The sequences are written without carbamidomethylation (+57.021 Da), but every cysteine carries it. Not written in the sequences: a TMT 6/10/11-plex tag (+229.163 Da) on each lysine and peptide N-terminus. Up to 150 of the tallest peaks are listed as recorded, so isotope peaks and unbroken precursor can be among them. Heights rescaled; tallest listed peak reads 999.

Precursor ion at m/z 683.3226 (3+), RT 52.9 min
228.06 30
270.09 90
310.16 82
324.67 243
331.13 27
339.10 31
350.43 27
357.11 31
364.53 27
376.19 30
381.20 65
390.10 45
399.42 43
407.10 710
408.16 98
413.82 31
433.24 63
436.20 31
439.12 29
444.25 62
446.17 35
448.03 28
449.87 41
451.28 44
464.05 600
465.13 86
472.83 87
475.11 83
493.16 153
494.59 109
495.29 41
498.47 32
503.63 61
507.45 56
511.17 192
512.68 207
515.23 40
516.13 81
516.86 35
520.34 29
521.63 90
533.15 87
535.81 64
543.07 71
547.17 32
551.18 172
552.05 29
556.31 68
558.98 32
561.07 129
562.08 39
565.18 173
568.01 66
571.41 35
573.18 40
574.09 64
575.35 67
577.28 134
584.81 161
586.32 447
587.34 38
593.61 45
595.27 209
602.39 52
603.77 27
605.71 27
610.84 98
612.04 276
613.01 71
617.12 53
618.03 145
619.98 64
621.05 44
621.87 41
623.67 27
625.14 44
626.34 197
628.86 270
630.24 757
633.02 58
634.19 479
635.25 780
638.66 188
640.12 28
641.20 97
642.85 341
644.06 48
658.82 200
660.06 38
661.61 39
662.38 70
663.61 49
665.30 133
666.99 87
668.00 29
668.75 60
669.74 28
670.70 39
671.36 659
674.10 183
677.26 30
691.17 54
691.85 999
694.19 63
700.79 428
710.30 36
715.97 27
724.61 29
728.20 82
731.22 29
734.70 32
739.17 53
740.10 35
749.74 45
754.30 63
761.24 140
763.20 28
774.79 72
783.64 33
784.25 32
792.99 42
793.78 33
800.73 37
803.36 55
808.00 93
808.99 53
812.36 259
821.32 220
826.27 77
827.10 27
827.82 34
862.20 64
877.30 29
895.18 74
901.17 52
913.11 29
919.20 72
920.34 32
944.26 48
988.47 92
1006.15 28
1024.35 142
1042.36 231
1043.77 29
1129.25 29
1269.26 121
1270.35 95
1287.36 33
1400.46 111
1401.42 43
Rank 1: TLS[+79.9663]QSSESGTLPSGPPGH (medium, 80%); else TLSQS[+79.9663]SESGTLPSGPPGH (very low, 15%)
Protein match: Protein NDRG2 (Ndrg2, Q9QYG0); Taxon: Mus musculus; Precursor neutral mass: 2046.946 Da
Identified fragments, taking the likeliest candidate: 310.16 y3, 324.67 y7++, 331.13 b1, 407.10 y4, 408.16 y4 M+1, 444.25 b2, 464.05 y5, 465.13 y5 M+1, 533.15 y6-H2O, 551.18 y6, 552.05 y6 M+1, 584.81 b9-H2O++, 595.27 b10-H3PO4++, 612.04 y13++, 630.24 y7-H2O, 635.25 b10-H2O++, 641.20 b4-H3PO4, 691.85 b11-H2O++, 700.79 b11++, 728.20 b5-H3PO4, 761.24 y8, 812.36 b14-H2O++, 821.32 b14++ or b15-H3PO4++, 826.27 b5, 827.10 b5 M+1, 1024.35 b7-H2O, 1042.36 b7, 1400.46 b11, 1401.42 b11 M+1

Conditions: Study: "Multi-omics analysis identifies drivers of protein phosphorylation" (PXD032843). Sample from Mus musculus. Sample details: strain: Collaborative Cross strains (mixed in multiplex); material: liver; treatment: fasted 6 hours; extract: Fe-NTA phosphopeptide enrichment; multiplexed samples: male and female mice of 58 Collaborative Cross strains plus pooled reference. The enzyme used for digestion was trypsin. Note that fragmentation was by CID. Fragment m/z values are accurate only to about 0.5.